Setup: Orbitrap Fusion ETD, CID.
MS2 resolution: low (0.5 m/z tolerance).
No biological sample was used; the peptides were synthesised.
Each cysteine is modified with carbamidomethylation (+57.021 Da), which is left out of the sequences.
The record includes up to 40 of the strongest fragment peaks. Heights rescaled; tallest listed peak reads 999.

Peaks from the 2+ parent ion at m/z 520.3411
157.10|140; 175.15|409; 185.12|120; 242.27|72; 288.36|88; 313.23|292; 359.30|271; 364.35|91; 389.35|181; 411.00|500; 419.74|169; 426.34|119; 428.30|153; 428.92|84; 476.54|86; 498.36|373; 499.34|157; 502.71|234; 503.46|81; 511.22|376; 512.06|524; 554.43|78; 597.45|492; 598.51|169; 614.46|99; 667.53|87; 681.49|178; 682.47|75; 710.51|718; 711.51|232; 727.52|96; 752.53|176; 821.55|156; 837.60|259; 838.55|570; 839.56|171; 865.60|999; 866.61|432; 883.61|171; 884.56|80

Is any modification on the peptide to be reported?
Modifications to report: none.

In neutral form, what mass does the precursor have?
1038.668 Da, from (m/z − 1.00728) × 2.

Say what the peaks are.
| m/z | ion |
|---|---|
| 157.10 | y1-H2O or a2 |
| 175.15 | y1 |
| 185.12 | b2 |
| 288.36 | y2 |
| 313.23 | b3 |
| 359.30 | y3 |
| 364.35 | y6²⁺ |
| 426.34 | b4 |
| 428.30 | y7²⁺ |
| 498.36 | y4-NH3 |
| 499.34 | y4-NH3 M+1 |
| 511.22 | precursor-H2O²⁺ |
| 597.45 | y5-NH3 |
| 598.51 | y5-NH3 M+1 |
| 614.46 | y5 |
| 681.49 | b6 |
| 682.47 | b6 M+1 |
| 710.51 | y6-NH3 |
| 711.51 | y6-NH3 M+1 |
| 727.52 | y6 |
| 752.53 | b7 |
| 837.60 | a8 or y7-H2O |
| 838.55 | y7-NH3 |
| 839.56 | y7-NH3 M+1 |
| 865.60 | b8 |
| 866.61 | b8 M+1 |

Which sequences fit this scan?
{"ALQLVRALR": "99%"}

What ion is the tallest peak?
The identity of the m/z 865.60 peak is b8: the first 8 residues (ALQLVRAL), charge 1+.

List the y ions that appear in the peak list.
y1, y2, y3, y5, y6 and y7.

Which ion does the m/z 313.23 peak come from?
m/z 313.23 is b3: the first 3 residues (ALQ), charge 1+.